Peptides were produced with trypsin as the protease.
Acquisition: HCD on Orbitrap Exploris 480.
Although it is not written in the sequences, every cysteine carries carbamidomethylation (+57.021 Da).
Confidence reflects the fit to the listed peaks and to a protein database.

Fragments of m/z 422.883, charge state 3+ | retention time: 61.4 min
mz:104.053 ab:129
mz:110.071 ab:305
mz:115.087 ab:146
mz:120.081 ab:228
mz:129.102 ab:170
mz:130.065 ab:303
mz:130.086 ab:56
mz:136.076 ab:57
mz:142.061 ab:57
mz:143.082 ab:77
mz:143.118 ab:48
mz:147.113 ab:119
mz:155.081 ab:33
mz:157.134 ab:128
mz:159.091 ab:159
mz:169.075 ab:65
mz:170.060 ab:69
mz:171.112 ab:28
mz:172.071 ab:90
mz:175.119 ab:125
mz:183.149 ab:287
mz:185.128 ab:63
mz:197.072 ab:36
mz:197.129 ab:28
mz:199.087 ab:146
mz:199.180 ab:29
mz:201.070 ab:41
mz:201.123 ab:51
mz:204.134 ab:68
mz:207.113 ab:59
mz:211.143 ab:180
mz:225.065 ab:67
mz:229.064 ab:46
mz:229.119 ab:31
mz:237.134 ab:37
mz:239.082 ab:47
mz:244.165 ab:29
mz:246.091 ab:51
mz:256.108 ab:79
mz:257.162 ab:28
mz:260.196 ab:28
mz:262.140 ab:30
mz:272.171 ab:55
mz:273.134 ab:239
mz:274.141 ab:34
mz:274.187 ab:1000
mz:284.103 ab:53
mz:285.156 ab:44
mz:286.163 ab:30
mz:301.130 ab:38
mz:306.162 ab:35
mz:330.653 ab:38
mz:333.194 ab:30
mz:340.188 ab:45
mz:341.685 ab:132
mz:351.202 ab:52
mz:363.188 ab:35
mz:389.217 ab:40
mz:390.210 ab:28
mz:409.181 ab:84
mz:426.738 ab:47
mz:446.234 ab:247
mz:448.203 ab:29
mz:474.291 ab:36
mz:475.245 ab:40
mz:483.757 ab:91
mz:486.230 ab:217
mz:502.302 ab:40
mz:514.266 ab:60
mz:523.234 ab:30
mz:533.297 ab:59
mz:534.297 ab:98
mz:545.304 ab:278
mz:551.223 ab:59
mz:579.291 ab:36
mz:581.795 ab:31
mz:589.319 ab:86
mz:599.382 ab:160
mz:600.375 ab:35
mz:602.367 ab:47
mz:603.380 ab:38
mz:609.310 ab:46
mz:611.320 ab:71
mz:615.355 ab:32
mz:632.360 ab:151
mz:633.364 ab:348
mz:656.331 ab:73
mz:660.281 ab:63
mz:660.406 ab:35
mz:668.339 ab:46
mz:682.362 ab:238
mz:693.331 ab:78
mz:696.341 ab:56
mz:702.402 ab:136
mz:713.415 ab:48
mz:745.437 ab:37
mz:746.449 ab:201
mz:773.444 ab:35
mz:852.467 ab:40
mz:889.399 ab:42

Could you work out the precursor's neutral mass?
From (m/z − 1.00728) × 3 we get 1265.627 Da.

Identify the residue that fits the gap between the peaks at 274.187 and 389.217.
Spacing 115.030 -> aspartate (D), residue mass 115.027.

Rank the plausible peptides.
NWNGIHVGDVR (confidence 99%)

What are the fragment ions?
274.187 [y(2)], 110.071 [Imm-H], 545.304 [y(5)], 446.234 [y(4)], 273.134 [a(2)], 682.362 [y(6)], 159.091 [Imm-W], 341.685 [y(6)++], 175.119 [y(1)], 483.757 [y(9)++], 409.181 [internal HVGD], 284.103 [b(2)-NH3], 426.738 [y(8)++], 285.156 [internal NGI], 389.217 [y(3)], 852.467 [y(8)], 475.245 [y(9)-NH3++], 301.130 [b(2)], 257.162 [y(2)-NH3]
Probable second peptide in the scan: VRDDIGPYFGK (3+), giving 147.113 [y(1)], 204.134 [y(2)], 351.202 [y(3)], 486.230 [b(4)], 514.266 [y(4)], 611.320 [y(5)], 656.331 [b(6)], 668.339 [y(6)]